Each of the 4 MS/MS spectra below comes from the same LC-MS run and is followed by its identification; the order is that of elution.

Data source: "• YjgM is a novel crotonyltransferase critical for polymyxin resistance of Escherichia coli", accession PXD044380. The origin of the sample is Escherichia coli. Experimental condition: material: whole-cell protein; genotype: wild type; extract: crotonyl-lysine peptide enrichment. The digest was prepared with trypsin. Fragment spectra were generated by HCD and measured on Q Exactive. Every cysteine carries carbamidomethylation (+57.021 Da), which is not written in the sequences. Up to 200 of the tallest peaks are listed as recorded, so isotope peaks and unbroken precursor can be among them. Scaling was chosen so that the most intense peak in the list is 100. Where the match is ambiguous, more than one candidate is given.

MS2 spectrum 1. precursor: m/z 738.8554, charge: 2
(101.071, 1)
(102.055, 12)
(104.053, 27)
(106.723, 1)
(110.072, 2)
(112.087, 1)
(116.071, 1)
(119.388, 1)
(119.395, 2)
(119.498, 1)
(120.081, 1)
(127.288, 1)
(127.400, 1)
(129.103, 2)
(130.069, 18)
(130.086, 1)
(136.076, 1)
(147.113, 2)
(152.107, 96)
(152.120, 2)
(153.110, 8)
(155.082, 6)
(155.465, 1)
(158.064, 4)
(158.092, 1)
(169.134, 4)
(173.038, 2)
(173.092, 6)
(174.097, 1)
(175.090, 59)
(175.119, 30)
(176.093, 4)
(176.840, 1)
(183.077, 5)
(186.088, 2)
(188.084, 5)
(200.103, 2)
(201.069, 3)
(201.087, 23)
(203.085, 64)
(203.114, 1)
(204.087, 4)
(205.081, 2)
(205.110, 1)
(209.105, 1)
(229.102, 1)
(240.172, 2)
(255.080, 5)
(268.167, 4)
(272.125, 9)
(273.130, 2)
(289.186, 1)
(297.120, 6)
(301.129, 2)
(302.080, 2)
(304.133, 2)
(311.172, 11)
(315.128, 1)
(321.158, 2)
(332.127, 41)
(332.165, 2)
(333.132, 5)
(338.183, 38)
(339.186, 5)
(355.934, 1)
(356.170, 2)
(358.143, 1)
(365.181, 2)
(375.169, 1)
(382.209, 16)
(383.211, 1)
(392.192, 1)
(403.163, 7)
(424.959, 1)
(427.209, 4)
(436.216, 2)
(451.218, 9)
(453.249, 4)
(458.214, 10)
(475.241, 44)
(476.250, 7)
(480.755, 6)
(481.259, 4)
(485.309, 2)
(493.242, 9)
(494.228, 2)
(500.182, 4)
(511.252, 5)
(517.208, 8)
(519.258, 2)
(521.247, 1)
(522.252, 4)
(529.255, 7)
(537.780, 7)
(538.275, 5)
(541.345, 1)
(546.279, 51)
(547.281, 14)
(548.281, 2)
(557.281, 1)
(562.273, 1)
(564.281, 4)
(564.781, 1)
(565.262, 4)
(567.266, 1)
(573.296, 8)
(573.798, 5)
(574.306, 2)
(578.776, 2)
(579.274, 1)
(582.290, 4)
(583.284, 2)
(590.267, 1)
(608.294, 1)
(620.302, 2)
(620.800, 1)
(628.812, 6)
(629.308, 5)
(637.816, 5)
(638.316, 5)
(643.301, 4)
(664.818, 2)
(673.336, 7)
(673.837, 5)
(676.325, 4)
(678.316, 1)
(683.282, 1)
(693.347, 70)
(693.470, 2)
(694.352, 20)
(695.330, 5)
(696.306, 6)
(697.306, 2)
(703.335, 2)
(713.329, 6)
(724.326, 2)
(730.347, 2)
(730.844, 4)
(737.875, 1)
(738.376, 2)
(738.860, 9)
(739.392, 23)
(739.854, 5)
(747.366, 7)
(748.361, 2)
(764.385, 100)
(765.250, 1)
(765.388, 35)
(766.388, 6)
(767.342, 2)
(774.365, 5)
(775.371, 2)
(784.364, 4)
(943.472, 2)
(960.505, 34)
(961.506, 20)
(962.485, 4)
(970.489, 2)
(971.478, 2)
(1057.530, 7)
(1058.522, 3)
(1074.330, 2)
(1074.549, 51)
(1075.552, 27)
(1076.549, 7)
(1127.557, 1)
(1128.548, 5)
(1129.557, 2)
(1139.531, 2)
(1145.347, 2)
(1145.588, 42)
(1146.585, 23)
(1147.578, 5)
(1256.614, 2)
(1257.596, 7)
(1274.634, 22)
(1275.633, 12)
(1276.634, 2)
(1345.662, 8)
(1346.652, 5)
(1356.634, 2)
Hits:
#1 MAEANK[+68.0262]AFAHYR [very strong]
Mods: crotonylation on K6 | Order not shown by the fragments: none
Explained peaks: y(1) +R at 175.12, y(2) +Y at 338.18, y(3) +H at 475.24, y(4) +A at 546.28, y(5) +F at 693.35, y(6) +A at 764.39, y(7) +K[+68.0262] at 960.51, y(7)^2+ at 480.76, y(8) +N at 1074.55, y(8)^2+ at 537.78, y(9) +A at 1145.59, y(9)^2+ at 573.30, y(10) +E at 1274.63, y(10)^2+ at 637.82, y(11) +A at 1345.66, y(11)^2+ at 673.34, b(2) +MA at 203.09, b(3) +E at 332.13, b(4) +A at 403.16, b(5) +N at 517.21, b(6) +K[+68.0262] at 713.33, b(7) +A at 784.36, b(10) +FAH at 1139.53, y(1)-NH3 at 158.09, y(2)-NH3 at 321.16, y(3)-NH3 at 458.21, y(4)-NH3 at 529.26, y(5)-NH3 at 676.33, y(7)-NH3 at 943.47, y(8)-NH3 at 1057.53, y(10)-H2O at 1256.61, y(10)-NH3 at 1257.60, y(10)-H2O^2+ at 628.81, y(11)-NH3^2+ at 664.82, b(5)-NH3 at 500.18, b(6)-NH3 at 696.31, b(7)-NH3 at 767.34, a(2) at 175.09, a(3) at 304.13, a(4) at 375.17, precursor-NH3^2+ at 730.35, precursor^2+ at 738.86, internal AE-CO at 173.09, internal AE-H2O at 183.08, internal AN at 186.09, internal AE at 201.09, internal AH at 209.11, internal K[+68.0262]A-CO at 240.17, internal K[+68.0262]A at 268.17, internal AEA at 272.13, internal EAN-H2O at 297.12, internal HY at 301.13, internal NK[+68.0262] at 311.17, internal EAN at 315.13, internal FAH at 356.17, internal ANK[+68.0262] at 382.21, internal AFAH at 427.21, internal ANK[+68.0262]A at 453.25, internal EANK[+68.0262] at 511.25, immonium E at 102.06, immonium M at 104.05, immonium H at 110.07, immonium R-NH3 at 112.09, immonium F at 120.08, immonium Y at 136.08, internal AE-CO M+1 at 174.10, a(2) M+1 at 176.09, b(2) M+1 at 204.09, internal AEA M+1 at 273.13, b(3) M+1 at 333.13, y(2) M+1 at 339.19, internal ANK[+68.0262] M+1 at 383.21, y(7)^2+ M+1 at 481.26, y(4) M+1 at 547.28, y(4) M+2 at 548.28, y(9)^2+ M+1 at 573.80, y(10)-H2O^2+ M+1 at 629.31, y(10)^2+ M+1 at 638.32, y(11)^2+ M+1 at 673.84, y(5) M+1 at 694.35, b(6)-NH3 M+1 at 697.31, y(6) M+1 at 765.39, y(6) M+2 at 766.39, y(7) M+1 at 961.51, y(8) M+1 at 1075.55, y(8) M+2 at 1076.55, y(9) M+1 at 1146.59, y(10) M+1 at 1275.63, y(10) M+2 at 1276.63

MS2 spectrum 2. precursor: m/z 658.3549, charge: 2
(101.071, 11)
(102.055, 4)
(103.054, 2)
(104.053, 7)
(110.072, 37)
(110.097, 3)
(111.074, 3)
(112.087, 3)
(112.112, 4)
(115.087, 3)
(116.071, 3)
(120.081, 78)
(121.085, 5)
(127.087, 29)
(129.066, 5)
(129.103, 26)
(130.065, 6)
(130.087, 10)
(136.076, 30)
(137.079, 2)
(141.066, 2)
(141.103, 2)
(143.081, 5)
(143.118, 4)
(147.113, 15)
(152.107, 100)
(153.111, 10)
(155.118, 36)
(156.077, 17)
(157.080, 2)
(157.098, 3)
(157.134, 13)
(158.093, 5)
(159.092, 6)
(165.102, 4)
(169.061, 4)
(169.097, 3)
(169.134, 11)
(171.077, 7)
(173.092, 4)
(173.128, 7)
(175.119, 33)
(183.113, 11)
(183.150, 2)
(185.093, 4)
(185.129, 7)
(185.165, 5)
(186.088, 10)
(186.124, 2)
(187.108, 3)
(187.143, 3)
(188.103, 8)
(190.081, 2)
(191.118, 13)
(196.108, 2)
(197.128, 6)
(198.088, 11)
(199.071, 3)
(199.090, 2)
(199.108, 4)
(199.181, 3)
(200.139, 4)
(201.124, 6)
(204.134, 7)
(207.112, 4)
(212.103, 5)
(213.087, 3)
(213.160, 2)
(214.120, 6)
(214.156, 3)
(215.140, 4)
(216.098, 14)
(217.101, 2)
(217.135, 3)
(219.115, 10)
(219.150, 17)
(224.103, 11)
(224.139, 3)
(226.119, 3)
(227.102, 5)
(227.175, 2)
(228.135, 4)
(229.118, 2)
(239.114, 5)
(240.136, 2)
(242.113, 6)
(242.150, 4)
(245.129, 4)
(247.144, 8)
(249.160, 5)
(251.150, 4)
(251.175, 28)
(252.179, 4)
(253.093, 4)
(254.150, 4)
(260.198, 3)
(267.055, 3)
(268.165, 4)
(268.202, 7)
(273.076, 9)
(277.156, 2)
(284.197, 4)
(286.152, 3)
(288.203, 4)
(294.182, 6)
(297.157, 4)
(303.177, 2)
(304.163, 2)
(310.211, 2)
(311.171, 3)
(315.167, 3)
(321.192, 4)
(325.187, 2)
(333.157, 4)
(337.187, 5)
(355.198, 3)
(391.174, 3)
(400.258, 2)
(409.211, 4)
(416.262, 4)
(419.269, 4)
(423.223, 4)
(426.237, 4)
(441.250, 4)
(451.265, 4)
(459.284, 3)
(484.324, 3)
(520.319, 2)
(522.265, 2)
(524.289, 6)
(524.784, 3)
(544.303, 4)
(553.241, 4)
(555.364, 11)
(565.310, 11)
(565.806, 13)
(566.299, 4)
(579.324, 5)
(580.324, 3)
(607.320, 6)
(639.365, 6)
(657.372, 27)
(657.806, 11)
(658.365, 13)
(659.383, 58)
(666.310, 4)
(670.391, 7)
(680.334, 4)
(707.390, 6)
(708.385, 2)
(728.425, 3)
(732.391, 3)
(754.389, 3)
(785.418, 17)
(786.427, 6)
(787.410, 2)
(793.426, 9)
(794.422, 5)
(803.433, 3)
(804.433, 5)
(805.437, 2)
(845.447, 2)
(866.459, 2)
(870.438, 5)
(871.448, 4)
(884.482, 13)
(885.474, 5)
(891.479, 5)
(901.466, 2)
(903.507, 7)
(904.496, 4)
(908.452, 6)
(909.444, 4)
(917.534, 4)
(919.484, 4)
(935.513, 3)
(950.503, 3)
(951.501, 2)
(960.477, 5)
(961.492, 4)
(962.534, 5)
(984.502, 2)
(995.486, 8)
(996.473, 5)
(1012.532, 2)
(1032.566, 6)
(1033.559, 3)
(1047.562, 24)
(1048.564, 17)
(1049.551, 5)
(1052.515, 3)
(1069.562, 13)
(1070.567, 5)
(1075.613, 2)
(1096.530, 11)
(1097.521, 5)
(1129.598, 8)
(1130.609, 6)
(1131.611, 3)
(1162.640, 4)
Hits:
#1 VFGQVDDAK[+68.0262]LR [very strong]
Mods: crotonylation on K9 | Order not shown by the fragments: V1-F2
Explained peaks: y(1) +R at 175.12, y(2) +L at 288.20, y(3) +K[+68.0262] at 484.32, y(4) +A at 555.36, y(5) +D at 670.39, y(6) +D at 785.42, y(7) +V at 884.48, y(8) +Q at 1012.53, y(9) +G at 1069.56, b(2) +VF at 247.14, b(3) +G at 304.16, y(1)-NH3 at 158.09, y(7)-H2O at 866.46, b(3)-H2O at 286.15, a(2) at 219.15, immonium Q at 101.07, immonium R-NH3 at 112.09, immonium F at 120.08, immonium F M+1 at 121.09, y(6) M+1 at 786.43, y(9) M+1 at 1070.57

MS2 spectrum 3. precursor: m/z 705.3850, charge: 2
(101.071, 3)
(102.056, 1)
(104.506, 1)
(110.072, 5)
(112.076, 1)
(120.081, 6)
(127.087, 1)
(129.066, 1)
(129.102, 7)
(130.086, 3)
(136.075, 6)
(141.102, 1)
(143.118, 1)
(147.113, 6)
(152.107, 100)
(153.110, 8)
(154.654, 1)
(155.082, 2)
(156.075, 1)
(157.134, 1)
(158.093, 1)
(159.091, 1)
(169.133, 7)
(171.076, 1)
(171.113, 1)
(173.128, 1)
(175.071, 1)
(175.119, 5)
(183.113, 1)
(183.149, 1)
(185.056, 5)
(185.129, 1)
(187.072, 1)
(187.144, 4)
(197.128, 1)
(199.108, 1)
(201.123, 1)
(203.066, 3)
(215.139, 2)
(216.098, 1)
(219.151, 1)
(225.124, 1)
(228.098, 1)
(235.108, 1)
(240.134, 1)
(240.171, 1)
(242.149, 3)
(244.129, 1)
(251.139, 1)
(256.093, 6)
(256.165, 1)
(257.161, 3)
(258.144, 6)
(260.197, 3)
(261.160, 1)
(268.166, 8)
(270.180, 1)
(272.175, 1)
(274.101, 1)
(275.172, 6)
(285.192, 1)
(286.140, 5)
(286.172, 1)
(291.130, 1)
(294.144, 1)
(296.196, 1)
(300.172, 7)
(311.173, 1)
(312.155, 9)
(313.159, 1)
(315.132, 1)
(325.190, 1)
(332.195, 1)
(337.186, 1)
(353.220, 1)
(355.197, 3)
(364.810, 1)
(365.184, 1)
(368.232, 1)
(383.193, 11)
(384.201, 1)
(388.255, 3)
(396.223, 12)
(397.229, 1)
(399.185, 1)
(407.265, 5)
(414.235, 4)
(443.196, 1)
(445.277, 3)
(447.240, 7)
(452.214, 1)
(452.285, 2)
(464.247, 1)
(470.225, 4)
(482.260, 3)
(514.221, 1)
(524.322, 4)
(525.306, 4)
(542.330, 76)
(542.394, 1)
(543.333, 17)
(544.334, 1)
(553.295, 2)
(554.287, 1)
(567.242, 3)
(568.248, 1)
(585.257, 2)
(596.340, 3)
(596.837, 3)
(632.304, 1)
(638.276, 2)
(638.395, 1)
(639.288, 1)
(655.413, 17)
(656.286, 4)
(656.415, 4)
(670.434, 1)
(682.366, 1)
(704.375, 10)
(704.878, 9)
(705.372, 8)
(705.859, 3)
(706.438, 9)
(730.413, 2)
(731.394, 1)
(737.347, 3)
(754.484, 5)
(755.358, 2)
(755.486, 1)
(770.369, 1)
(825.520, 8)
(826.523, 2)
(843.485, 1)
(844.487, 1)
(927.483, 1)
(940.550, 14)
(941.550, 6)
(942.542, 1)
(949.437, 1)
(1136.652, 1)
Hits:
#1 DSAK[+68.0262]DAVIPGLQK [very strong]
Mods: crotonylation on K4 | Order not shown by the fragments: D1-S2
Explained peaks: y(1) +K at 147.11, y(2) +Q at 275.17, y(3) +L at 388.26, y(4) +G at 445.28, y(5) +P at 542.33, y(6) +I at 655.41, y(7) +V at 754.48, y(8) +A at 825.52, y(9) +D at 940.55, b(2) +DS at 203.07, b(3) +A at 274.10, b(4) +K[+68.0262] at 470.23, b(5) +D at 585.26, b(6) +A at 656.29, b(7) +V at 755.36, y(1)-H2O at 129.10, y(1)-NH3 at 130.09, y(2)-H2O at 257.16, y(2)-NH3 at 258.14, y(5)-NH3 at 525.31, b(2)-H2O at 185.06, b(3)-H2O at 256.09, b(4)-H2O at 452.21, b(5)-H2O at 567.24, b(6)-H2O at 638.28, b(7)-H2O at 737.35, a(2) at 175.07, internal PG-CO at 127.09, internal AV-CO at 143.12, internal PG at 155.08, internal AV at 171.11, internal DA at 187.07, internal AK[+68.0262]-CO at 240.17, internal LQ at 242.15, internal AK[+68.0262] at 268.17, internal DAV at 286.14, internal K[+68.0262]D at 312.16, internal SAK[+68.0262]-H2O at 337.19, internal SAK[+68.0262] at 355.20, internal AK[+68.0262]D at 383.19, internal PGLQ at 396.22, internal K[+68.0262]DAV at 482.26, immonium Q at 101.07, internal K[+68.0262]D M+1 at 313.16, internal PGLQ M+1 at 397.23, y(5) M+1 at 543.33, y(5) M+2 at 544.33, b(5)-H2O M+1 at 568.25, y(6) M+1 at 656.42, y(7) M+1 at 755.49, y(8) M+1 at 826.52, y(9) M+1 at 941.55

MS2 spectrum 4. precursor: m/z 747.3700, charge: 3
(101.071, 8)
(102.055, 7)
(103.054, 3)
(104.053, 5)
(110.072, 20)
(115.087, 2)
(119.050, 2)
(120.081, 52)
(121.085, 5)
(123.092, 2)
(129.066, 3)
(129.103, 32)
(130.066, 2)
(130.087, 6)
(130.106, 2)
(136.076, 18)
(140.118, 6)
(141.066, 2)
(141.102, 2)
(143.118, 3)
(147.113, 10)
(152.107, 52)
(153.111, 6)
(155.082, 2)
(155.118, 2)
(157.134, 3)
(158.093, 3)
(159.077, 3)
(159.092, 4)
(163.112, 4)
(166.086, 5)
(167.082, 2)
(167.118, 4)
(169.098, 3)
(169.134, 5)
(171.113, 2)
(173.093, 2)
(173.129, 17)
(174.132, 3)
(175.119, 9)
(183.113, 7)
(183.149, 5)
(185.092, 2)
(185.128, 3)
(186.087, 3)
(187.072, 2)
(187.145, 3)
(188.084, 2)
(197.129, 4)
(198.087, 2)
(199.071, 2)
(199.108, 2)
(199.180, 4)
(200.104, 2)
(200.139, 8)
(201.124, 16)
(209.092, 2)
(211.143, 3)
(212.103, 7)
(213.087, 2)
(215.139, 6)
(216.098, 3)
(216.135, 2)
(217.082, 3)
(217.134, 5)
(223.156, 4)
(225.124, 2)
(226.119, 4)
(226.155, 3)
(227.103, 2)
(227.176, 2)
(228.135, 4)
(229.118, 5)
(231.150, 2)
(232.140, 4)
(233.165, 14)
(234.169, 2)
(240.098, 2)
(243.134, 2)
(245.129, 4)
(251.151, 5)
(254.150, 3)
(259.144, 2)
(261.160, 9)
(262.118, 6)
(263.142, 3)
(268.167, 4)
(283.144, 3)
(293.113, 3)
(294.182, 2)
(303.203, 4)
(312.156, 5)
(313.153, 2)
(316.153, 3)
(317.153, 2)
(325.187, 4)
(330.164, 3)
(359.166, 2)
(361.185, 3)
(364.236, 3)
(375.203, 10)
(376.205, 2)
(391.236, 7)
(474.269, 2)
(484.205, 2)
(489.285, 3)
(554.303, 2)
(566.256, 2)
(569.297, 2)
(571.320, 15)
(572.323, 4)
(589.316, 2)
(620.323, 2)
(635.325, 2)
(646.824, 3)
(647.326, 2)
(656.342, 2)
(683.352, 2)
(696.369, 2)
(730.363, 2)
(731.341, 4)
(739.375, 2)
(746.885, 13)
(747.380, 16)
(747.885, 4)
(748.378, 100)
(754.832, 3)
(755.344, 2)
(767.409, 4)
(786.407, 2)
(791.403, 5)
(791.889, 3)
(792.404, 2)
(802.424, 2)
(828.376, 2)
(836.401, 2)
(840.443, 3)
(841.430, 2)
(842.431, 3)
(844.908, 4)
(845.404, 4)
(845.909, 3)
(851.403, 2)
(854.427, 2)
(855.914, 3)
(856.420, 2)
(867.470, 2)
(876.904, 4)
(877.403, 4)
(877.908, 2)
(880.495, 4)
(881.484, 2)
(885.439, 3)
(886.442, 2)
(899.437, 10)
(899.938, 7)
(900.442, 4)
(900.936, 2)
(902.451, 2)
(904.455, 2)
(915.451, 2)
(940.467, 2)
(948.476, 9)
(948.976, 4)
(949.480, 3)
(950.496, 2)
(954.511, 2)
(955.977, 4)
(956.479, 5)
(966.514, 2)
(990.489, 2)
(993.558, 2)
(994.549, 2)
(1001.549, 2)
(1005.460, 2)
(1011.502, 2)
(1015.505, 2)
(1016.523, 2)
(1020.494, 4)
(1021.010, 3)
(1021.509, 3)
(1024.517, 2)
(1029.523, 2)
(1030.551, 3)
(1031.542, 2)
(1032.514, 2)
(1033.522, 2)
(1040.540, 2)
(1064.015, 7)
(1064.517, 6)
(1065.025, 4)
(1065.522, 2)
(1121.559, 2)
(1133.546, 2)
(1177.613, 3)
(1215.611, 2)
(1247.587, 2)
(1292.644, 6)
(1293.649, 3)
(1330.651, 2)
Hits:
#1 LFNLPFNM[+15.9949]NTFHQMWGVK [strong]
Mods: oxidation on M8 | Order not shown by the fragments: L1-F2, F6-M8, H12-Q13, G16-V17
Explained peaks: y(1) +K at 147.11, y(3) +GV at 303.20, y(3)^2+ at 152.11, y(4) +W at 489.29, y(5) +M at 620.32, y(7) +HQ at 885.44, y(8) +F at 1032.51, y(9) +T at 1133.55, y(10) +N at 1247.59, y(13)^2+ +FNM[+15.9949] at 828.38, y(14)^2+ +P at 876.90, b(2) +LF at 261.16, b(3) +N at 375.20, y(1)-H2O at 129.10, y(1)-NH3 at 130.09, y(14)-CH4SO^2+ at 844.91, a(2) at 233.17, internal NLP at 325.19, immonium Q at 101.07, immonium M at 104.05, immonium H at 110.07, immonium F at 120.08, immonium W at 159.09, immonium F M+1 at 121.09, y(1)-H2O M+1 at 130.11, a(2) M+1 at 234.17, b(3) M+1 at 376.21, y(14)-CH4SO^2+ M+1 at 845.40, y(14)-CH4SO^2+ M+2 at 845.91, y(14)^2+ M+1 at 877.40, y(14)^2+ M+2 at 877.91, y(7) M+1 at 886.44, y(8) M+1 at 1033.52